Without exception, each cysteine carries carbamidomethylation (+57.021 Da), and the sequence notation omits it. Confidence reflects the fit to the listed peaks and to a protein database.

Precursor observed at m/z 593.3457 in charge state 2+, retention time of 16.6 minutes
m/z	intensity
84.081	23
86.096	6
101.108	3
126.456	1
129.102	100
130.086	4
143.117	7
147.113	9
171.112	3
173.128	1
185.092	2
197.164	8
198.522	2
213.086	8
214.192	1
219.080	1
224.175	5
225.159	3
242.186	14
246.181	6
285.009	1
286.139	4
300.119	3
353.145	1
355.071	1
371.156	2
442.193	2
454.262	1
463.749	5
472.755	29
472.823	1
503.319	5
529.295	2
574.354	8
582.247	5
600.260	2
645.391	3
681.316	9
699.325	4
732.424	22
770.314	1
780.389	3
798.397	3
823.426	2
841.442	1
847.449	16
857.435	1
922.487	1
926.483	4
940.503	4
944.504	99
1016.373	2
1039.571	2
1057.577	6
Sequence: KLPDSAAGTVVK [very high, 99%]
PTMs: none
Theoretical neutral mass: 1184.6765 Da
Backbone bonds with an ion: 10 of 11
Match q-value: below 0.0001
Taxon: Sordaria macrospora
Order taken from the database: G8-T9
Marked peaks:
84.081	23	K-NH3 immonium
86.096	6	L/I immonium
101.108	3	a1
126.456	1	?
129.102	100	y1-H2O
130.086	4	y1-NH3
143.117	7	?
147.113	9	y1
171.112	3	?
173.128	1	?
185.092	2	int PD-CO
197.164	8	?
198.522	2	?
213.086	8	int PD
214.192	1	a2
219.080	1	?
224.175	5	b2-H2O
225.159	3	b2-NH3
242.186	14	b2
246.181	6	y2
285.009	1	?
286.139	4	?
300.119	3	int PDS
353.145	1	?
355.071	1	?
371.156	2	int PDSA
442.193	2	int PDSAA
454.262	1	b4
463.749	5	y10-H2O++
472.755	29	y10++
472.823	1	?
503.319	5	y5
529.295	2	y11++
574.354	8	y6
582.247	5	?
600.260	2	?
645.391	3	y7
681.316	9	?
699.325	4	?
732.424	22	y8
770.314	1	?
780.389	3	?
798.397	3	?
823.426	2	b9-H2O
841.442	1	b9
847.449	16	y9
857.435	1	?
922.487	1	b10-H2O
926.483	4	y10-H2O
940.503	4	b10
944.504	99	y10
1016.373	2	?
1039.571	2	b11
1057.577	6	y11

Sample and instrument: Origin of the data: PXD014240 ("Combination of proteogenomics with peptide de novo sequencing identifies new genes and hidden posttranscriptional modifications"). The sample originates from Sordaria macrospora. Conditions of this sample: strain: R19027 (wild type); genotype: wild type; genome: PRJNA391581; material: mycelium; time: 7 days; medium: BMM liquid medium; method: trypsin digestion, pH 8. The protease used was trypsin.